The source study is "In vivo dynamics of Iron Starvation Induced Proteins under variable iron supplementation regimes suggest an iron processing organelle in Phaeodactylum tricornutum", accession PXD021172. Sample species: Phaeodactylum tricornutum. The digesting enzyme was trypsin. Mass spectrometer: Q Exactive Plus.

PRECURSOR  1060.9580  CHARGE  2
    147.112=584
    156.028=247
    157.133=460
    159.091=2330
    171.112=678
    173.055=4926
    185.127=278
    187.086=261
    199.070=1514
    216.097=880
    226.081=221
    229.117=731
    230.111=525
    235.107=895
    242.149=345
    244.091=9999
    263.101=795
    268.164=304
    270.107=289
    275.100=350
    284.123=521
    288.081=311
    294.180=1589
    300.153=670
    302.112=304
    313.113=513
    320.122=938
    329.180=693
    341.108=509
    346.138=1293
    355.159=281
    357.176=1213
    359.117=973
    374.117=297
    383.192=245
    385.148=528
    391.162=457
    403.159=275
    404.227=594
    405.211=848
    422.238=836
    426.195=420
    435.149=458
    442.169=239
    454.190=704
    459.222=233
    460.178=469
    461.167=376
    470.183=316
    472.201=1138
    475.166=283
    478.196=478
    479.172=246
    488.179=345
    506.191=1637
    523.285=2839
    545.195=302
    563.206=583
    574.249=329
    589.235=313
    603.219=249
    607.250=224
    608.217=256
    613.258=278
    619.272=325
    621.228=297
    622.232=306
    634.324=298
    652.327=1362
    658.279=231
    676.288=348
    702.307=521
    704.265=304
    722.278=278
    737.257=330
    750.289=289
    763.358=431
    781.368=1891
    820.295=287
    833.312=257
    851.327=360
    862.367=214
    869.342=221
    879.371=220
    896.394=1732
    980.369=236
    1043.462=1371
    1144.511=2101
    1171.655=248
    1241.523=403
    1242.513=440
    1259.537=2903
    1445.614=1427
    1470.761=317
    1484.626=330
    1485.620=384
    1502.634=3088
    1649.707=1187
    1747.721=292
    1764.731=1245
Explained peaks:
147.112 → y1 +K
294.180 → y2 +F
422.238 → y3 +Q
523.285 → y4 +T
652.327 → y5 +E
781.368 → y6 +E
896.394 → y7 +D
1043.462 → y8 +F
1144.511 → y9 +T
1259.537 → y10 +D
1445.614 → y11 +W
1502.634 → y12 +G
1649.707 → y13 +F
1764.731 → y14 +D
173.055 → b2 +N(deam)G
244.091 → b3 +A
357.176 → b4 +I
472.201 → b5 +D
619.272 → b6 +F
676.288 → b7 +G
862.367 → b8 +W
404.227 → y3-H2O
405.211 → y3-NH3
763.358 → y6-H2O
879.371 → y7-NH3
1241.523 → y10-H2O
1242.513 → y10-NH3
1484.626 → y12-H2O
1485.620 → y12-NH3
156.028 → b2-NH3
226.081 → b3-H2O
454.190 → b5-H2O
658.279 → b7-H2O
216.097 → a3
329.180 → a4
157.133 → int. AI-CO
185.127 → int. AI
229.117 → int. ID
230.111 → int. TQ
235.107 → int. DF-CO
242.149 → int. GAI
263.101 → int. DF
300.153 → int. AID
302.112 → int. WD
320.122 → int. DFG
374.117 → int. DEE
385.148 → int. WDT-H2O
403.159 → int. WDT
460.178 → int. GWDT
475.166 → int. DEET
479.172 → int. DTFD
159.091 → immonium W
Suggested sequence: N(deam)GAIDFGWDTFDEETQFK (0.98)
Chemical formula: C96H129N21O34; Theoretical neutral mass: 2119.9011 Da; Bonds covered: 16 of 17; Observed mass: 2119.901 Da; Residues whose order the peaks leave open: N1-G2